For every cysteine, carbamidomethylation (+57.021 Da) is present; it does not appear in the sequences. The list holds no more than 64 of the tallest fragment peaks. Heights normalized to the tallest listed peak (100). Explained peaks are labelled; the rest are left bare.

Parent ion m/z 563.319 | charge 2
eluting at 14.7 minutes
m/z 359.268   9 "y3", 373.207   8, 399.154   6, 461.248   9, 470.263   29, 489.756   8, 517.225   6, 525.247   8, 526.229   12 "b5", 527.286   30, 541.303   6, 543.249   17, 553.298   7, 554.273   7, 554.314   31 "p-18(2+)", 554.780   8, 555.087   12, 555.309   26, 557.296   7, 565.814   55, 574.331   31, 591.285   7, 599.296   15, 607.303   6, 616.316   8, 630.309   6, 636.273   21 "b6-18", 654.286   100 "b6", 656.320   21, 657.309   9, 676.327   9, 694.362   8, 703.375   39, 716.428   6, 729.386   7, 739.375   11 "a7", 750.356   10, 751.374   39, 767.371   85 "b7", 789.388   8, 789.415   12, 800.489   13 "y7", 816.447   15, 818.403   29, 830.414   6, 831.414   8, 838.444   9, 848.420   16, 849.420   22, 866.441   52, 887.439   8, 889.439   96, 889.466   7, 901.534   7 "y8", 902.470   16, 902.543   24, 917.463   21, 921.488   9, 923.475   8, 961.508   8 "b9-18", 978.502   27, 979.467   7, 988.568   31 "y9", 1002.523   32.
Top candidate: HSTEAQIIVK, fairly confident, 95%
Modified residues: none; Theoretical neutral mass: 1124.6190 Da; Intensity explained: 27%; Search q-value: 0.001; Protein: U3 small nucleolar RNA-associated protein 13 C-terminal domain-containing protein (XAT740_LOCUS12015, A0A814F3N3); Residues: 786-795; Precursor neutral mass: 1124.623 Da; Residues the ladder does not order: E4-A5, I8-K10

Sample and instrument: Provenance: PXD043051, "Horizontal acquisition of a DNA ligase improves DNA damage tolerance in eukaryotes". In terms of species, the sample is from Adineta vaga. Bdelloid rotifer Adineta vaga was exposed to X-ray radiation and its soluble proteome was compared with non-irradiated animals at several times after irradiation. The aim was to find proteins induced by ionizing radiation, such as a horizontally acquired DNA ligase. The sample: material: whole animal soluble protein extract. The proteins underwent trypsin digestion. Data were collected on timsTOF Pro.